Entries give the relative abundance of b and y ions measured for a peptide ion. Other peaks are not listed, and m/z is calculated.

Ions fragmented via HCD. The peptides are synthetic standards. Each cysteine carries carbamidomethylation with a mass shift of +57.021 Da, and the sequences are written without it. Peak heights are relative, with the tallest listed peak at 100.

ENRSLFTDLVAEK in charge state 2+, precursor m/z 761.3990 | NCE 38
147.113	25	y1+
244.093	1	b2+
276.155	13	y2+
347.193	26	y3+
374.193	1	b6++
400.194	4	b3+
424.717	1	b7++
446.261	6	y4+
482.230	10	b8++
487.226	2	b4+
538.772	3	b9++
559.345	5	y5+
588.306	1	b10++
600.310	6	b5+
674.372	1	y6+
696.878	2	y12++
747.378	7	b6+
775.420	1	y7+
848.426	3	b7+
922.488	2	y8+
963.453	100	b8+
1035.572	1	y9+
1076.537	34	b9+
1175.605	11	b10+
1246.643	7	b11+
1375.685	4	b12+

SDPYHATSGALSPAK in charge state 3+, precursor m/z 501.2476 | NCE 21
147.113	1	y1+
201.621	1	y4++
203.066	28	b2+
258.163	1	y5++
293.682	1	y6++
315.203	3	y3+
322.192	1	y7++
336.143	1	b6++
365.708	2	y8++
386.667	2	b7++
402.235	5	y4+
416.232	1	y9++
430.183	1	b8++
458.693	1	b9++
494.212	2	b10++
515.319	5	y5+
520.280	5	y11++
550.754	1	b11++
586.356	2	y6+
601.812	3	y12++
643.377	3	y7+
650.338	100	y13++
671.278	1	b6+
707.852	3	y14++
730.409	3	y8+
772.326	1	b7+
831.457	2	y9+
859.358	1	b8+
902.494	1	y10+
916.380	1	b9+
987.417	1	b10+

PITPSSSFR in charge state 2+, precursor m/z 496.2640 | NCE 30
175.119	8	y1+
211.144	61	b2+
312.192	40	b3+
322.187	2	y2+
340.672	14	y6++
391.196	18	y7++
409.219	2	y3+
496.277	69	b5+
583.283	10	y5+
680.336	100	y6+
781.384	91	y7+
894.468	17	y8+

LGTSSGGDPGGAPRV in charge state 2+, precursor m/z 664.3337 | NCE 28
171.113	7	b2+
272.160	8	b3+
274.187	1	y2+
327.190	5	y7++
359.193	3	b4+
371.240	13	y3+
384.704	1	y8++
441.725	1	y10++
442.277	3	y4+
446.225	2	b5+
485.241	5	y11++
499.299	3	y5+
503.246	1	b6+
528.757	5	y12++
556.320	3	y6+
560.267	1	b7+
579.281	8	y13++
605.794	1	b14++
607.792	5	y14++
653.373	100	y7+
675.294	12	b8+
768.400	5	y8+
825.421	9	y9+
829.369	1	b10+
882.443	31	y10+
886.390	1	b11+
957.427	2	b12+
969.475	28	y11+
1056.507	13	y12+
1157.555	2	y13+
1214.576	3	y14+

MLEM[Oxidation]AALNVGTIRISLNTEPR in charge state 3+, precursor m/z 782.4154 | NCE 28
175.119	9	y1+
245.132	31	b2+
272.172	23	y2+
374.174	22	b3+
521.210	9	b4+
616.305	4	y5+
650.373	8	y11++
663.284	5	b6+
678.883	24	y12++
728.418	19	y13++
729.389	9	y6+
776.368	12	b7+
785.439	64	y14++
841.981	75	y15++
877.500	83	y16++
890.411	4	b8+
913.018	100	y17++
986.536	68	y18++
1051.057	65	y19++
1107.599	7	y20++

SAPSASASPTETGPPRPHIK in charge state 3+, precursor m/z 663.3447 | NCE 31
147.113	6	y1+
159.076	11	b2+
256.129	13	b3+
260.197	7	y2+
343.161	9	b4+
414.198	6	b5+
422.761	4	y7++
451.272	2	y8++
494.309	5	y4+
501.230	6	b6+
501.796	9	y9++
616.841	3	y11++
665.367	64	y12++
708.883	49	y13++
744.402	31	y14++
747.462	3	y6+
787.918	100	y15++
823.436	65	y16++
844.515	16	y7+
866.952	61	y17++
901.537	14	y8+
915.479	22	y18++
1002.584	9	y9+
1131.627	4	y10+
1232.675	4	y11+
1329.727	11	y12+
1416.759	3	y13+

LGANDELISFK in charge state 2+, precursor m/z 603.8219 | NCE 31
147.113	46	y1+
171.113	70	b2+
242.150	25	b3+
294.181	18	y2+
381.213	80	y3+
471.220	8	b5+
494.297	29	y4+
547.280	9	y10++
607.381	27	y5+
736.424	27	y6+
851.451	46	y7+
965.494	62	y8+
1036.531	34	y9+
1093.552	100	y10+